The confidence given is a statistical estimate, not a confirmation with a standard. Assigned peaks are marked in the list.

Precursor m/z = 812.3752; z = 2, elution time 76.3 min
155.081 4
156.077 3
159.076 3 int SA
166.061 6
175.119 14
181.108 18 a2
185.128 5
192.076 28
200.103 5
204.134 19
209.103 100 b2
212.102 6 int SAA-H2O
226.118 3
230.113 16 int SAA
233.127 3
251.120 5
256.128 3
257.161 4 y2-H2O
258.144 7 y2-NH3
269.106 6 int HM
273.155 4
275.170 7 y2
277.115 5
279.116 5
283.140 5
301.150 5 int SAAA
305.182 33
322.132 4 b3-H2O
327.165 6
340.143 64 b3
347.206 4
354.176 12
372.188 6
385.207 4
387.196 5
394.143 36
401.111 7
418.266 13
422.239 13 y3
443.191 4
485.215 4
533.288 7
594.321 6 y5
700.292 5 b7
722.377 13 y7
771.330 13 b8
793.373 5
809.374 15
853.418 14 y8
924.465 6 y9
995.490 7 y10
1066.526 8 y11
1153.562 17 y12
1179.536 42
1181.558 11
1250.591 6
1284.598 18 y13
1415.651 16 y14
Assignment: AHMMSAAAMGATAFQK (confidence 0.99)
Modified residues: none
Formula: C68H110N20O20S3
Error: -0.5 ppm
Share of listed intensity explained: 53%
From protein: Alcohol dehydrogenase 2 (SPO2609, Q5LQ86)
Precursor neutral mass: 1622.736 Da
Stretches of unproven order: A1-H2, G10-A11, T12-A13, Q15-K16

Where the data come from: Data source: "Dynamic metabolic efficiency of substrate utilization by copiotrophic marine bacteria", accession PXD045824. Organisms in this study: Alteromonas macleodii and Ruegeria pomeroyi DSS-3. The sample: strain: DSS-3; material: cells; medium: acetate. Enzyme: trypsin. The mass spectrometer was Orbitrap Fusion.